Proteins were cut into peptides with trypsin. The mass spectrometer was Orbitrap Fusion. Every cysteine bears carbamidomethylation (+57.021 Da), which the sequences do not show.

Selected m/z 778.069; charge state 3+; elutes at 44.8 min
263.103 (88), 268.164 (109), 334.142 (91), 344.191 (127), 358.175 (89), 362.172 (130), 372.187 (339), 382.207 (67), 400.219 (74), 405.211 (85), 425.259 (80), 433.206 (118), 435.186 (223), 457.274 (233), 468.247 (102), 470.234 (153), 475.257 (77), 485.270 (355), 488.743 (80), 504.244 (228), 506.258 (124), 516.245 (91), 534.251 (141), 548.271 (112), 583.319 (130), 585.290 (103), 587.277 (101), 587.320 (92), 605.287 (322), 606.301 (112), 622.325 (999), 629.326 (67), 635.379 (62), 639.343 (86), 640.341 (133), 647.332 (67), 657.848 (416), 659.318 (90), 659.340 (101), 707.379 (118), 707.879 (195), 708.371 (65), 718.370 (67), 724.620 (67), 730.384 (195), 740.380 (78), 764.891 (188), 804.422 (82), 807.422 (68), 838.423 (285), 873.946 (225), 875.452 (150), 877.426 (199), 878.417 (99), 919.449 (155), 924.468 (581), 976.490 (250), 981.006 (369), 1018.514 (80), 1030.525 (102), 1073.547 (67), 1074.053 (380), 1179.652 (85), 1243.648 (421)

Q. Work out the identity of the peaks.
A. 263.103 = FD internal, 268.164 = VAP internal, 344.191 = a4, 362.172 = FDV internal, 372.187 = b4, 400.219 = GQIT internal, 433.206 = AFDV internal, 435.186 = TAFD internal, 457.274 = a5, 468.247 = b5-NH3, 470.234 = y4, 485.270 = b5, 488.743 = y8++, 583.319 = y5, 622.325 = y11++, 639.343 = b7-H2O, 657.848 = y12++, 707.379 = y13++, 707.879 = y13++ isotope, 730.384 = y6, 764.891 = y14++, 804.422 = b8, 838.423 = y15++, 873.946 = y16++, 877.426 = y7, 919.449 = b9, 924.468 = y17++, 976.490 = y8, 981.006 = y18++, 1018.514 = b10, 1073.547 = y20++, 1179.652 = y11-CH4SO, 1243.648 = y11

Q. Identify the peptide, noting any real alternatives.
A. SVGQITAFDVAPAVVM(+15.99)FLGEHK
Confidence: 99%

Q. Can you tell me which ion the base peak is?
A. The signal at m/z 622.325 corresponds to y11++, namely the last 11 residues (PAVVMFLGEHK), charge 2+.